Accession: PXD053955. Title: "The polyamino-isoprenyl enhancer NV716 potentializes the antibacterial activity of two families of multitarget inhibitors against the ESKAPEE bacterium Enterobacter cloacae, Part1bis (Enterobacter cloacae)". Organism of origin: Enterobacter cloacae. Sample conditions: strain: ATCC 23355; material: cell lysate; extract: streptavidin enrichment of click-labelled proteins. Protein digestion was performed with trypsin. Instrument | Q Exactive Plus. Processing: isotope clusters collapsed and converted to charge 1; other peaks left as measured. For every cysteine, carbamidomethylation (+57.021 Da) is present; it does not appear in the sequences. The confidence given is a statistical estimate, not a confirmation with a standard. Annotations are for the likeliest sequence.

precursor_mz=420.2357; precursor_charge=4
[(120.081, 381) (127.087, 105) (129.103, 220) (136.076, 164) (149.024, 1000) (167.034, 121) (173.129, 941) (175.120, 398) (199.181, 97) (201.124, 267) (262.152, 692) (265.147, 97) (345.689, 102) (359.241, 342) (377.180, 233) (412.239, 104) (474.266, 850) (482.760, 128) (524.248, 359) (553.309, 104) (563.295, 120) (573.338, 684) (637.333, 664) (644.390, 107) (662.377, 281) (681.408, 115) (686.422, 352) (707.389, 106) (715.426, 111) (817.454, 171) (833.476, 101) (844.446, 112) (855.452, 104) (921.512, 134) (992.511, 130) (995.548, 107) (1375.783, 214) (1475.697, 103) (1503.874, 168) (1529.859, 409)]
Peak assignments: [(175.120, "y1 +R"), (359.241, "y3 +AL"), (474.266, "y4 +D"), (573.338, "y5 +V"), (686.422, "y6 +L"), (412.239, "y7++ +H"), (1375.783, "y12"), (855.452, "b7"), (992.511, "b8 +H"), (1529.859, "y13-NH3")]
ID: MK[Carbamyl]ERPIGHLVDALR (favoured, 70%); alternatively [Carbamyl]-MKERPIGHLVDALR (outside chance, 20%)
Precursor neutral mass: 1676.914 Da